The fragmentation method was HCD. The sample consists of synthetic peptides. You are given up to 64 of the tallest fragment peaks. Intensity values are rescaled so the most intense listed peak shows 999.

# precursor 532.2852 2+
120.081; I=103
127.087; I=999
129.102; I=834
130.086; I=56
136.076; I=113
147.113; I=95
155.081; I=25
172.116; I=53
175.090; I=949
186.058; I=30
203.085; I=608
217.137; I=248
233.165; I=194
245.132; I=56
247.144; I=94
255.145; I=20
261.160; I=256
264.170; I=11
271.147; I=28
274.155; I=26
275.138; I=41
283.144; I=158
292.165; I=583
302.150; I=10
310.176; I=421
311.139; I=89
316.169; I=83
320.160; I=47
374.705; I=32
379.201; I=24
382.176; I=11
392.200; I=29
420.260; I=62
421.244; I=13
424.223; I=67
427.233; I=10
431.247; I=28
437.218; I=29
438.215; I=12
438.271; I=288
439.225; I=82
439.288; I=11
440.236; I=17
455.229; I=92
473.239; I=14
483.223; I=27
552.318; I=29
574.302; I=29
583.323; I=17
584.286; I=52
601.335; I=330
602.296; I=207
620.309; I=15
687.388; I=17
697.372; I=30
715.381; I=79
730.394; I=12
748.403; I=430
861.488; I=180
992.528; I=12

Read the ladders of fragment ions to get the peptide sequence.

Converting the precursor at m/z 532.2852 (2+) to neutral mass gives 1062.556 Da.

The y series goes from the C-terminus, and its starting value is water plus a proton (19.018):
y1 147.113: +128.095 = K
y2 310.176: +163.063 = Y
y3 438.271: +128.095 = K
y4 601.335: +163.064 = Y
y5 748.403: +147.068 = F
y6 861.488: +113.085 = L/I
y7 992.528: +131.040 = M
Mass difference, last y ion to MH+: 71.04 = A

b ions read from the N-terminal end; the starting point is a proton (1.007):
b2 203.085: +202.078 = a gap consistent with A + M, or D + S, or T + T
b3 316.169: +113.084 = L/I

The sequence assigned to this spectrum is AMIFYKYK, and its computed mass is 1062.557 Da. These steps cannot tell L from I.

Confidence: 99%
Peak annotations:
imm F 120.081
y1-18 129.102
y1-17 130.086
imm Y 136.076
y1 147.113
a2 175.090
b2 203.085
internal MI-28 217.137
internal IF-28 233.165
internal MI 245.132
internal IF 261.160
internal FY-28 283.144
y2-18 292.165
y2 310.176
internal FY 311.139
b3 316.169
y5^2 374.705
internal MIF 392.200
y3-18 420.260
y3-17 421.244
internal IFY 424.223
y6^2 431.247
y3 438.271
internal YKY 455.229
internal IFYK 552.318
y4-18 583.323
y4 601.335
internal FYKY 602.296
y5 748.403
y6 861.488
y7 992.528